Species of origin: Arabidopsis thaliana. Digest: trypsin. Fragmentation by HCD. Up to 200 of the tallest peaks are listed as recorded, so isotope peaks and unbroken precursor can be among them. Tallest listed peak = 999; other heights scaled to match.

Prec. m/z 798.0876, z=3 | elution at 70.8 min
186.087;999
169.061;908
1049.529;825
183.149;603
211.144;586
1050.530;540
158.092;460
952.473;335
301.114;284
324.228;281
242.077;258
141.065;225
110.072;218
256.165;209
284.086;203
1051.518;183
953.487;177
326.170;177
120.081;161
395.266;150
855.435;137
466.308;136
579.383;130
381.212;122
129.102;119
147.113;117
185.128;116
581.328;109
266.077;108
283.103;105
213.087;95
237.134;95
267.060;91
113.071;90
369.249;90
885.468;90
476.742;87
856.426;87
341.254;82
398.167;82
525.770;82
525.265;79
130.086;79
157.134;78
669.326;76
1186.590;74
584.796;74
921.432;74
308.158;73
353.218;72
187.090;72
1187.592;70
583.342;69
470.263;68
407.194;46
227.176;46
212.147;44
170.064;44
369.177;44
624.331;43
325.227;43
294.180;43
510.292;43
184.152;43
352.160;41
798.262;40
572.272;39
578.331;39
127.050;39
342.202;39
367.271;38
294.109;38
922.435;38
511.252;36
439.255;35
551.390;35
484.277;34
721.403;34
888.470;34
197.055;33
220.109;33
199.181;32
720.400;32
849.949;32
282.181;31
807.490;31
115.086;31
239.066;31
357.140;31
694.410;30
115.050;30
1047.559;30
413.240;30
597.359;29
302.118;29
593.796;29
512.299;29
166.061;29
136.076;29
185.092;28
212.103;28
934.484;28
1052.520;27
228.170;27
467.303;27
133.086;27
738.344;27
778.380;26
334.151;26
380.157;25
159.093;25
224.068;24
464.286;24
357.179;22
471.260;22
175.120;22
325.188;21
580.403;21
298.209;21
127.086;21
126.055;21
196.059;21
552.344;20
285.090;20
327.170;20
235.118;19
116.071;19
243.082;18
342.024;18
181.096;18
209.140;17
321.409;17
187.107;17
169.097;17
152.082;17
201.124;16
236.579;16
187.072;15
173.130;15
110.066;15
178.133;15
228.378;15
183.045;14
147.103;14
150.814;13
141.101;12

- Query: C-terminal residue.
  The residue is lysine (K).

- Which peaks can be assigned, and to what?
  y1 at 147.113; y2 at 294.180; y3 at 381.212; y8 at 952.473; y8^2+ at 476.742; y9 at 1049.529; y9^2+ at 525.265; y10 at 1186.590; y10^2+ at 593.796; b2 at 186.087; b3 at 301.114; b4 at 398.167; b5 at 511.252; b6 at 624.331; y1-H2O at 129.102; y1-NH3 at 130.086; y10-H2O^2+ at 584.796; b2-NH3 at 169.061; b3-H2O at 283.103; b3-NH3 at 284.086; b4-H2O at 380.157; a2 at 158.092; internal LA-CO at 157.134; internal PL-CO at 183.149; internal DP-CO at 185.092; internal LA at 185.128; internal AD at 187.072; internal LL-CO at 199.181; internal VH-CO at 209.140; internal PL at 211.144; internal DP at 213.087; internal LL at 227.176; internal HP at 235.118; internal VH at 237.134; internal LAA at 256.165; internal PLL at 324.228; internal DPL at 326.170; internal LID at 342.202; internal DVH at 352.160; internal LLAA at 369.249; internal PLLA at 395.266; internal ALID at 413.240; internal DPLL at 439.255; internal PPTFE at 572.272; internal PLLAAL at 579.383; internal PPPTFE at 669.326; immonium H at 110.072; immonium F at 120.081; b2-NH3 iso1 at 170.064; internal PL-CO iso1 at 184.152; b2 iso1 at 187.090; internal PL iso1 at 212.147; b3-NH3 iso1 at 285.090; b3 iso1 at 302.118; internal DPL iso1 at 327.170; y9^2+ iso1 at 525.770; y9 iso1 at 1050.530; y10 iso1 at 1187.592

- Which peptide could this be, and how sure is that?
  NADPLLAALIDVHPPPTFESFK
Estimated probability: 99%

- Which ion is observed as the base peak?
  mz=186.087; ion=b2; description=the first 2 residues (NA), charge 1+

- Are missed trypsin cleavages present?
  Zero missed sites.

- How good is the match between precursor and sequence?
  Expected m/z 798.0898; deviation -2.7 ppm.